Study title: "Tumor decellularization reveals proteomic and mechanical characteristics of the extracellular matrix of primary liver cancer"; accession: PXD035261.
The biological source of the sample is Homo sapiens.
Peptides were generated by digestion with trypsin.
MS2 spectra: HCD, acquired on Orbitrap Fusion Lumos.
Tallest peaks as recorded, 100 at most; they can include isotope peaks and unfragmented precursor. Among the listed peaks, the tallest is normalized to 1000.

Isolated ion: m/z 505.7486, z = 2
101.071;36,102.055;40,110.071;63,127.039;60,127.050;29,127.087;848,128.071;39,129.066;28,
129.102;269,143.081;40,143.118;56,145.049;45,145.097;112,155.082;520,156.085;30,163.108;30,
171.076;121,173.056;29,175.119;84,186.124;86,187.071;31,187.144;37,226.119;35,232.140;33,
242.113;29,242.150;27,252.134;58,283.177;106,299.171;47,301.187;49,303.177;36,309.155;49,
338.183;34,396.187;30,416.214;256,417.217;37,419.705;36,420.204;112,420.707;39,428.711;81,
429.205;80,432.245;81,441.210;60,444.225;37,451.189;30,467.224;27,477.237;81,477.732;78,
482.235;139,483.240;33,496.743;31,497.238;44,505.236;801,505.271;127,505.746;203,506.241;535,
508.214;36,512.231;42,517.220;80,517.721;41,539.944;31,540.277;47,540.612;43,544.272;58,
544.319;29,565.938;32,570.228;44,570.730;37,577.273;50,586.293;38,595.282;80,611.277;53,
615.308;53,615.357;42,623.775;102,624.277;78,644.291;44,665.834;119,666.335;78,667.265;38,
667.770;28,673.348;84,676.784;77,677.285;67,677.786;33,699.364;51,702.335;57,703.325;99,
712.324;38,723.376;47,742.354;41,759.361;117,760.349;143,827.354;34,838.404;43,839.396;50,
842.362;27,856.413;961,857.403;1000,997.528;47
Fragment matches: 101.07 int(AG-CO), 127.09 a2, 129.07 int(AG), 155.08 b2, 156.09 b2 M+1, 186.12 int(GK), 226.12 int(GAP), 242.11 int(PGS), 252.13 b3, 283.18 int(PGK), 309.16 b4, 396.19 b5, 416.21 y4, 417.22 y4 M+1, 419.71 y10-H2O++, 428.71 y10++, 441.21 int(PGSAGA), 467.22 b6, 477.24 y11++, 496.74 parent-H2O++, 497.24 parent-NH3++, 505.75 parent++, 544.27 y6, 577.27 b8-H2O, 595.28 b8, 615.31 y7, 702.34 y8, 759.36 y9, 838.40 y10-H2O, 856.41 y10
Peptide: GPPGSAGAPGKD 99%
Mods: none; Theoretical neutral mass: 1009.4829 Da; Matched intensity: 40%; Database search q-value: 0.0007; Protein: Collagen alpha-1(I) chain (COL1A1, P02452); Protein positions: 1142-1153; Observed mass: 1009.483 Da